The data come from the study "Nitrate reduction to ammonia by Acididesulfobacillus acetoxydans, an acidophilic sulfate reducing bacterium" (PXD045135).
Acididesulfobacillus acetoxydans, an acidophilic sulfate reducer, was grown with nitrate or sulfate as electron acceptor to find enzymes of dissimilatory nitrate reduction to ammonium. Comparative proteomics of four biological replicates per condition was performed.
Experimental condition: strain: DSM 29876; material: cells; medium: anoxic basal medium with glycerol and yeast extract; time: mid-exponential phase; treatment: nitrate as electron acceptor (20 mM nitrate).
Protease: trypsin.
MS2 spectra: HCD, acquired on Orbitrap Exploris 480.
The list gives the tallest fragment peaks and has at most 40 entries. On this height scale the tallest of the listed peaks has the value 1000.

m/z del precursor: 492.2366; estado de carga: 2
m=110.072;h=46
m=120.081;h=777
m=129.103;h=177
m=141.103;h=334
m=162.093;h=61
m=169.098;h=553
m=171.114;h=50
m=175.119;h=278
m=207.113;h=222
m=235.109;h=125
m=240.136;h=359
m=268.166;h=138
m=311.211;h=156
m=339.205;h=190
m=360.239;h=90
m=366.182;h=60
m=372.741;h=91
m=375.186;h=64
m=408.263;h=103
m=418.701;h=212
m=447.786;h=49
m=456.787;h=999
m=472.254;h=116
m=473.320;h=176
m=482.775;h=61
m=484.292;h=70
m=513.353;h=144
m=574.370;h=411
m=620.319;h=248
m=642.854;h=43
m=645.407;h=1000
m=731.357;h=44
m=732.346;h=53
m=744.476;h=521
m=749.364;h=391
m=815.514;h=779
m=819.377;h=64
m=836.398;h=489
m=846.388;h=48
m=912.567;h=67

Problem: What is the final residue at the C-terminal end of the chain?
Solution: Arginine, written R.

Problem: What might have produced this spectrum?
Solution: FSEEMGKR [almost certain, 99%]

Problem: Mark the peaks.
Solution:
120.081	imm F
175.119	y1
207.113	a2
235.109	b2
360.239	y3
366.182	y6-H2O²⁺
375.186	y6²⁺
418.701	y7²⁺
620.319	y5
731.357	y6-H2O
732.346	y6-NH3
749.364	y6
819.377	y7-NH3
836.398	y7
Further peaks fit a co-eluting peptide: APAVATGIKR (2+), giving b2 169.098, b3 240.136, b4 339.205, y4 473.320, y5 574.370, y6 645.407, y7 744.476, y8 815.514, y9 912.567